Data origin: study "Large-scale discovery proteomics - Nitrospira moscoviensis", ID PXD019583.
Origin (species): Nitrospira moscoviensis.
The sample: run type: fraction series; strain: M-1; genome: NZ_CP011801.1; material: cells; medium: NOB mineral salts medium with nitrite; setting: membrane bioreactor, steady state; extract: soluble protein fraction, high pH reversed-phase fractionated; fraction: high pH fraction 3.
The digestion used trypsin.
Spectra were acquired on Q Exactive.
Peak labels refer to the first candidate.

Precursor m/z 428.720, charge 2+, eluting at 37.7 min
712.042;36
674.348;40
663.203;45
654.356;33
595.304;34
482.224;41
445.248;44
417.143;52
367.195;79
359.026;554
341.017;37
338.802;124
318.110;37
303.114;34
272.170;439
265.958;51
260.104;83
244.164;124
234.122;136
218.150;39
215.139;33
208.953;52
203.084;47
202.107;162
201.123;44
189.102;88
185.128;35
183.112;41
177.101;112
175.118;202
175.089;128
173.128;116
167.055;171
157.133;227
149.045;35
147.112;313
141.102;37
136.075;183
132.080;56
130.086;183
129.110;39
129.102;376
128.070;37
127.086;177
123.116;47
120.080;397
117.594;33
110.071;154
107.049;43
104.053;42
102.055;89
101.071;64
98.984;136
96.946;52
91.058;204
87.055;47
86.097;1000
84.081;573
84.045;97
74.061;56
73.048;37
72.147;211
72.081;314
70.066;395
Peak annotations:
175.118 → y1 +R
272.170 → y2 +P
654.356 → y6
203.084 → b2 +AM
260.104 → b3 +G
175.089 → a2
70.066 → immonium P
86.097 → immonium L/I
104.053 → immonium M
Rank 1: AMGLPDPR
Confidence: good
Modified residues: none
Theoretical neutral mass: 855.4273 Da
Explained intensity: 26%
Organism: Nitrospira moscoviensis
Precursor neutral mass: 855.425 Da